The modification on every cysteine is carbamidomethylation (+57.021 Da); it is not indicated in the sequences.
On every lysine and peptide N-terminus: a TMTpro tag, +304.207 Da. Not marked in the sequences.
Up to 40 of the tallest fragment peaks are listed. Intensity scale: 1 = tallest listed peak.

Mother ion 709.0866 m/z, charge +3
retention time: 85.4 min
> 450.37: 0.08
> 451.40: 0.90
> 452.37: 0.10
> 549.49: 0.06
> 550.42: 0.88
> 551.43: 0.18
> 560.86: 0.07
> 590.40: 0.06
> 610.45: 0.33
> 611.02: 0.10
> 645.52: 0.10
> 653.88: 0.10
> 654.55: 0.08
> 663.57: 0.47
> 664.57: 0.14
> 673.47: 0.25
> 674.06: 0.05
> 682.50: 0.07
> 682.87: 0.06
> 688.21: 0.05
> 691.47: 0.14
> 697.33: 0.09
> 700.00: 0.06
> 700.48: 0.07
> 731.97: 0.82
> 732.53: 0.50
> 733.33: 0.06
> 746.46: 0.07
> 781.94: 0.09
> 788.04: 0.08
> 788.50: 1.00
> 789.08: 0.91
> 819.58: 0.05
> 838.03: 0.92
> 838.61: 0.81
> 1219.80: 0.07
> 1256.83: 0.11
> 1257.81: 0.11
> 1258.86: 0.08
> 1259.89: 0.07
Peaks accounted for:
451.40 y1 +K
550.42 y2 +V
663.57 y3 +I
819.58 y5 +GV
590.40 b3 +VN(+0.98)A
691.47 b4 +T
560.86 b8^2
1219.80 b9 +V
610.45 b9^2
653.88 b10^2 +S
682.50 b11^2 +G
731.97 b12^2 +V
788.50 b13^2 +I
838.03 b14^2 +V
673.47 b4-H2O or b11-H2O^2
452.37 y1 iso1
551.43 y2 iso1
664.57 y3 iso1
Candidates:
* VN(+0.98)ATGPQFVSGVIVK (95%)
Modified residues: deamidation on N2; Monoisotopic mass: 2124.2440 Da; Error: -2.8 ppm; Source protein: La-related protein 7 (LARP7, Q4G0J3); Position in protein: 444-458; Species: Homo sapiens; Observed mass: 2124.238 Da; Residues whose order the peaks leave open: V1-A3, G5-F8

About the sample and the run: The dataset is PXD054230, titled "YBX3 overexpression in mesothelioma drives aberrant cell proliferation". The sample was prepared from Homo sapiens. OOPS (AGPC phase partition) interfaces and inputs solubilised in RapiGest, reduced, alkylated, trypsin digested, TMTpro labelled, high-pH reverse-phase fractionated; nano-LC C18 on Orbitrap Eclipse, DDA with TMT MS2/MS3. Conditions of this sample: material: cultured cells; extract: OOPS interface (RNA-bound proteins); mixed conditions: mesothelioma patient-derived cell lines 7T, 8T, 13T and healthy primary control cells. Digestion: trypsin. Ion dissociation was performed by CID. The fragment scans are low resolution (about ±0.5 m/z).